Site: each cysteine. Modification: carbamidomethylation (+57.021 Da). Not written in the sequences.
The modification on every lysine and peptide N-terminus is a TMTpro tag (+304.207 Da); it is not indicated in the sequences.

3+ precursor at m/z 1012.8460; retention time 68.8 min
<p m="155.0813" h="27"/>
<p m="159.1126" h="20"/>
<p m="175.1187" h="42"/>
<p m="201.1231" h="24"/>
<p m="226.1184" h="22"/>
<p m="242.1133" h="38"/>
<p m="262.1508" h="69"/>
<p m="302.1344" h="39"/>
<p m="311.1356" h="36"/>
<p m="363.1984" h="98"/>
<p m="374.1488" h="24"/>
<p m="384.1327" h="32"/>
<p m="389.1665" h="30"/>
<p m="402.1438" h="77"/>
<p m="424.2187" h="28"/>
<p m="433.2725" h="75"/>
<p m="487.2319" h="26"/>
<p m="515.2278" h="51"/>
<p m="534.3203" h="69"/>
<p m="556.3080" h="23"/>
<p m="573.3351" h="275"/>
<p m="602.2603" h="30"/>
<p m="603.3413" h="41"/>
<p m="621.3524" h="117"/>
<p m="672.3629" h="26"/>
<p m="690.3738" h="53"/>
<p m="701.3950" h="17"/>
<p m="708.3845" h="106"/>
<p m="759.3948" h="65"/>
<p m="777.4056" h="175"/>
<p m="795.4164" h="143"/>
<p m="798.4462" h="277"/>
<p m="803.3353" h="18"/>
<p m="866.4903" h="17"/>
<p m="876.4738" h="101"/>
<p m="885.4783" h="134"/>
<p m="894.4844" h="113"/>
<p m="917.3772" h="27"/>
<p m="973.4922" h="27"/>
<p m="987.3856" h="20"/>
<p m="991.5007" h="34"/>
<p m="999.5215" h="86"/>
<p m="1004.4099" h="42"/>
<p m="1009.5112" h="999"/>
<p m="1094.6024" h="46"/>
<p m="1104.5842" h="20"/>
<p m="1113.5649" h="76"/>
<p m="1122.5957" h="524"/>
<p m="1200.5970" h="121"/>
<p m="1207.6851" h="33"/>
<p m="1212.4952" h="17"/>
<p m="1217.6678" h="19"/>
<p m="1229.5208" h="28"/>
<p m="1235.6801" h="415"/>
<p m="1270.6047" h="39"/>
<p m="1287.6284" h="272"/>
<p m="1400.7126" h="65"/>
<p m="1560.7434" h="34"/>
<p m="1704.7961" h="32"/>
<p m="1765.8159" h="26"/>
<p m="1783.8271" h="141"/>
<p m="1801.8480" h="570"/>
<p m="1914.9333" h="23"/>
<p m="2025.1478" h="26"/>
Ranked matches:
1) QTSSSVDIIPGSCISSNNSPQPLTSR (confidence 0.99)
Formula: C119[13C]7H211N35[15N]2O47S | Precursor mass error: +0.2 ppm | Bond coverage: 23 of 25 | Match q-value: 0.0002 | Source protein: Metabotropic glycine receptor (Gpr158, D4A6L0) | Order taken from the database: G11-S12, P22-L23
Fragment ions:
<p m="155.0813" h="27"/> internal PG
<p m="159.1126" h="20"/> n/a
<p m="175.1187" h="42"/> y1
<p m="201.1231" h="24"/> internal IS
<p m="226.1184" h="22"/> internal PQ
<p m="242.1133" h="38"/> internal PGS
<p m="262.1508" h="69"/> y2
<p m="302.1344" h="39"/> internal SVD
<p m="311.1356" h="36"/> n/a
<p m="363.1984" h="98"/> y3
<p m="374.1488" h="24"/> n/a
<p m="384.1327" h="32"/> n/a
<p m="389.1665" h="30"/> internal SSVD
<p m="402.1438" h="77"/> internal PGSC
<p m="424.2187" h="28"/> n/a
<p m="433.2725" h="75"/> b1
<p m="487.2319" h="26"/> n/a
<p m="515.2278" h="51"/> internal PGSCI
<p m="534.3203" h="69"/> b2
<p m="556.3080" h="23"/> y5-17
<p m="573.3351" h="275"/> y5
<p m="602.2603" h="30"/> internal PGSCIS
<p m="603.3413" h="41"/> b3-18
<p m="621.3524" h="117"/> b3
<p m="672.3629" h="26"/> n/a
<p m="690.3738" h="53"/> b4-18
<p m="701.3950" h="17"/> y6
<p m="708.3845" h="106"/> b4
<p m="759.3948" h="65"/> n/a
<p m="777.4056" h="175"/> b5-18
<p m="795.4164" h="143"/> b5
<p m="798.4462" h="277"/> y7
<p m="803.3353" h="18"/> n/a
<p m="866.4903" h="17"/> a6
<p m="876.4738" h="101"/> b6-18
<p m="885.4783" h="134"/> y8
<p m="894.4844" h="113"/> b6
<p m="917.3772" h="27"/> n/a
<p m="973.4922" h="27"/> n/a
<p m="987.3856" h="20"/> n/a
<p m="991.5007" h="34"/> b7-18
<p m="999.5215" h="86"/> y9
<p m="1004.4099" h="42"/> n/a
<p m="1009.5112" h="999"/> b7
<p m="1094.6024" h="46"/> a8
<p m="1104.5842" h="20"/> b8-18
<p m="1113.5649" h="76"/> y10
<p m="1122.5957" h="524"/> b8
<p m="1200.5970" h="121"/> y11
<p m="1207.6851" h="33"/> a9
<p m="1212.4952" h="17"/> n/a
<p m="1217.6678" h="19"/> b9-18
<p m="1229.5208" h="28"/> n/a
<p m="1235.6801" h="415"/> b9
<p m="1270.6047" h="39"/> y12-17
<p m="1287.6284" h="272"/> y12
<p m="1400.7126" h="65"/> y13
<p m="1560.7434" h="34"/> y14
<p m="1704.7961" h="32"/> y16
<p m="1765.8159" h="26"/> n/a
<p m="1783.8271" h="141"/> y17-18
<p m="1801.8480" h="570"/> y17
<p m="1914.9333" h="23"/> y18
<p m="2025.1478" h="26"/> n/a

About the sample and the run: The biological material was derived from Rattus norvegicus. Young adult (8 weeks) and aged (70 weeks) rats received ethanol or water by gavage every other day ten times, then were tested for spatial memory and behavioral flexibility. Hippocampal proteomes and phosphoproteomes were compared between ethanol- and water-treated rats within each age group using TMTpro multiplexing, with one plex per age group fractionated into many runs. Proteolysis: trypsin. The instrument was Q Exactive HF.